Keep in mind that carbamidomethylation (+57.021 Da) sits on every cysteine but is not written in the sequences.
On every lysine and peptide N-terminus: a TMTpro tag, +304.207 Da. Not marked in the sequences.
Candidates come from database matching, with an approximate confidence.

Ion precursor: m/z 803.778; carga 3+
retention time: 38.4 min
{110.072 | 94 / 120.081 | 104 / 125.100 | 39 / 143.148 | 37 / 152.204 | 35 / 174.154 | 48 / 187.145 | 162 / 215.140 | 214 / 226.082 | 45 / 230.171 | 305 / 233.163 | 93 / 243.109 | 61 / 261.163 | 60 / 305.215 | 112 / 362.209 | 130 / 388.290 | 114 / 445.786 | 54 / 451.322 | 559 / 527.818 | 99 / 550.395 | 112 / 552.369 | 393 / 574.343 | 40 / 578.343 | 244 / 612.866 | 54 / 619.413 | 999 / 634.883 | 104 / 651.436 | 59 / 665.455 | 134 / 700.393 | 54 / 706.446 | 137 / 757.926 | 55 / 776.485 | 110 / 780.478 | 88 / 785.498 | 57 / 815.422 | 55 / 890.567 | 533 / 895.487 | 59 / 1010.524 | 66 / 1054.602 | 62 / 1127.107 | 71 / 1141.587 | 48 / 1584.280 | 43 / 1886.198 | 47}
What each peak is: cleaved tag (305.215); y1 (451.322); b4^2+ (527.818); y2 (552.369); b5^2+ (578.343); b6^2+ (634.883); y3 (651.436); b7^2+ (700.393); b8^2+ (757.926); y4 (780.478); b9^2+ (815.422); y6 (1010.524); b4 (1054.602); y7 (1141.587)
Possible peptides:
1. KGMETIMDDEVTK (99%)
Mods: only the fixed ones | Monoisotopic mass: 2408.3113 Da | Share of listed intensity explained: 33% | Bonds covered: 9 of 12 | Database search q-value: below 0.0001 | Organism: Mus musculus | Neutral mass: 2408.312 Da | Stretches of unproven order: K1-E4

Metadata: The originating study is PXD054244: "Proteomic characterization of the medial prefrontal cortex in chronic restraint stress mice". The sample was sourced from Mus musculus. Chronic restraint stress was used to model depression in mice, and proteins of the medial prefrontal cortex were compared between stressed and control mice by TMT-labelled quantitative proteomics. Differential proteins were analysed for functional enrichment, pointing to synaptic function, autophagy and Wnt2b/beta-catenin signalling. Proteins were cut into peptides with trypsin. The spectra were recorded on Orbitrap Fusion Lumos.